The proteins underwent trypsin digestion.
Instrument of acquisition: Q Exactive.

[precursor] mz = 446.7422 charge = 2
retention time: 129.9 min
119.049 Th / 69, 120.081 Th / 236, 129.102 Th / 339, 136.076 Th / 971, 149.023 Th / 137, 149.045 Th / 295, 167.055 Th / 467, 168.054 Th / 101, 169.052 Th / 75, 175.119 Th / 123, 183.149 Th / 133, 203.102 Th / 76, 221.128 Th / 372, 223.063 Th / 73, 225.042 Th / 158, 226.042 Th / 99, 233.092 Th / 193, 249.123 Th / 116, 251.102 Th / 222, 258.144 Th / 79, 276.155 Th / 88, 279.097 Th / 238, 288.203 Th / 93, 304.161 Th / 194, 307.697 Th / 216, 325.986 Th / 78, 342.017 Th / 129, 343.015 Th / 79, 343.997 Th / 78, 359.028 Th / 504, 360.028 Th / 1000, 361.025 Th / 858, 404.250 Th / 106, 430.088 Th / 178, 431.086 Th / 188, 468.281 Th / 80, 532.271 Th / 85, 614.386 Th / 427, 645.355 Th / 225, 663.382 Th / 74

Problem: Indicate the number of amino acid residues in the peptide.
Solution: It has 7 residues.

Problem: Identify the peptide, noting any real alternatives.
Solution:
1) YDPLKEK [90%]

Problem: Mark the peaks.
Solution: y1-H2O = 129.102, imm Y = 136.076, a2 = 251.102, y2-H2O = 258.144, y2 = 276.155, b2 = 279.097, y5++ = 307.697, y3 = 404.250, int. PLKE = 468.281, y5 = 614.386

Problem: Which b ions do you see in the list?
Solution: b2.

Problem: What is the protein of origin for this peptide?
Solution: Bm2904 (Bma-ril-1, A0A1P6BWS2), residues 121 to 127; number of other genes with the same peptide: 1.

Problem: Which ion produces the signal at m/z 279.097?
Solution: Ion: b2. m/z: 279.097. Corresponds to the first 2 residues (YD), charge 1+.